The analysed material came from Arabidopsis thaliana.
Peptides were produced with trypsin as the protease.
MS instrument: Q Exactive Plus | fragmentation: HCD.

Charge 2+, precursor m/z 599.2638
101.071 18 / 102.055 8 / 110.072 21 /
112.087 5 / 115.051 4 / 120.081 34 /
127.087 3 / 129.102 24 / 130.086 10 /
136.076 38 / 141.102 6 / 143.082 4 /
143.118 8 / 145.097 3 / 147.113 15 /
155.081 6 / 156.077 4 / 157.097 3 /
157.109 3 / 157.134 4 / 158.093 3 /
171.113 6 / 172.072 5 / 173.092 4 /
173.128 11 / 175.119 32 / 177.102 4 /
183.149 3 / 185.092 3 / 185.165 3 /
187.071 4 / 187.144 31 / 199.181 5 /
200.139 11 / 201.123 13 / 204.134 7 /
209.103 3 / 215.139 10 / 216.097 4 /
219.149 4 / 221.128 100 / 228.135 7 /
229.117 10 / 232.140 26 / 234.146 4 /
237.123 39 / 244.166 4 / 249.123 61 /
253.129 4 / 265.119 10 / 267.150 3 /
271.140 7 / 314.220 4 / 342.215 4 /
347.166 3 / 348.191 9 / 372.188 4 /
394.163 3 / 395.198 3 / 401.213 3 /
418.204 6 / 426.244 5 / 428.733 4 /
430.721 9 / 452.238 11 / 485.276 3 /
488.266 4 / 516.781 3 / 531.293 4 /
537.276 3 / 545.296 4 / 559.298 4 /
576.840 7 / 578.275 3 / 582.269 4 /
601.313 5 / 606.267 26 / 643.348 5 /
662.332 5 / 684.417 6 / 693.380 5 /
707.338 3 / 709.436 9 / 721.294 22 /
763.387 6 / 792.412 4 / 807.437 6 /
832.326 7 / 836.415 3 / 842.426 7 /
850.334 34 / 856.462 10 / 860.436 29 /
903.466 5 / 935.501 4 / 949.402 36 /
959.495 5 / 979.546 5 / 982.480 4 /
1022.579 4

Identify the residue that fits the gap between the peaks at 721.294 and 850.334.
Taking the difference yields 129.040, in agreement with glutamate (E), residue mass 129.043.

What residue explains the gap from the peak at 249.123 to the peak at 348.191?
They sit 99.068 apart, and that matches valine (V) (residue mass 99.068).

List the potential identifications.
1. TFVEN[Deamidated]GMADGR (prob. 0.99)

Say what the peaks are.
  175.12 y1 +R
  232.14 y2 +G
  347.17 y3 +D
  418.20 y4 +A
  606.27 y6 +GM
  721.29 y7 +N[Deamidated]
  850.33 y8 +E
  949.40 y9 +V
  249.12 b2 +TF
  348.19 b3 +V
  157.11 y1-H2O
  158.09 y1-NH3
  832.33 y8-H2O
  221.13 a2
  102.06 imm. E
  112.09 imm. R-NH3
  120.08 imm. F